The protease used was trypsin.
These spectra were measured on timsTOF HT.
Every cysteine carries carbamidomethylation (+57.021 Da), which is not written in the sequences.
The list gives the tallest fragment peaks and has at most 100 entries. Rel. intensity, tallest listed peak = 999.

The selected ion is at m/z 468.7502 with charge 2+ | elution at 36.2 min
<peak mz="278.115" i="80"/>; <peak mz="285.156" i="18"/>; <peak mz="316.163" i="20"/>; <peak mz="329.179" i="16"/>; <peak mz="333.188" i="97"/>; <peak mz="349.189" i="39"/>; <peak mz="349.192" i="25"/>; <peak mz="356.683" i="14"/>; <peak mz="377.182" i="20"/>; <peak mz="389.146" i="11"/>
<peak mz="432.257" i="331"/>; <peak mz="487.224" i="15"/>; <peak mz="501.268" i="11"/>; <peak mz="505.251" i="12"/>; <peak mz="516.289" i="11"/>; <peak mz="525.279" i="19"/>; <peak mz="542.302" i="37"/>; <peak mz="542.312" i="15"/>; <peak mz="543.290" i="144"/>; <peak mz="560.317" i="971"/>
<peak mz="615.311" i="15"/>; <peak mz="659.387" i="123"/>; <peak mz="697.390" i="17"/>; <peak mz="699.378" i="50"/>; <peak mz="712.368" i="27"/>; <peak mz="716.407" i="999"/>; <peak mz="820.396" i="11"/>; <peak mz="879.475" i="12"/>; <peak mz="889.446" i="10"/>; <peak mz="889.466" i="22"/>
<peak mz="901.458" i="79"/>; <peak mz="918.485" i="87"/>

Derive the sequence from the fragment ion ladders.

In neutral form, the 2+ precursor at m/z 468.7502 has a mass of 935.486 Da.

y ladder, starting at 19.018 for water plus a proton, read from the C-terminus:
y ion 333.188: +314.170 = a gap that fits K + W (order open)
y ion 432.257: +99.069 = V
y ion 560.317: +128.060 = Q
y ion 659.387: +99.070 = V
y ion 716.407: +57.020 = G
y ion 879.475: +163.068 = Y
From the end of the y ladder to the whole peptide (MH+): 57.02 = G

b ladder as read from the N-terminus, with a proton (1.007) as the base:
b ion 278.115: +277.108 = a gap that fits N + Y (order open)
b ion 377.182: +99.067 = V

That gives GYGVQV[gap 314.170]; these steps do not settle the rest.

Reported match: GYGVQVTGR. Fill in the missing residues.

314.170 = TGR (calculated 314.170)
The whole peptide comes to 935.482 Da, against 935.486 measured.

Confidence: very strong
Assigned peaks:
y7 716.407
y5 560.317
y4 432.257
y5-NH3 543.290
y6 659.387
y3 333.188
b3 278.115
y7-NH3 699.378
a4 349.189
y5-H2O 542.302
b4 377.182
y3-NH3 316.163
int GVQ 285.156
y8 879.475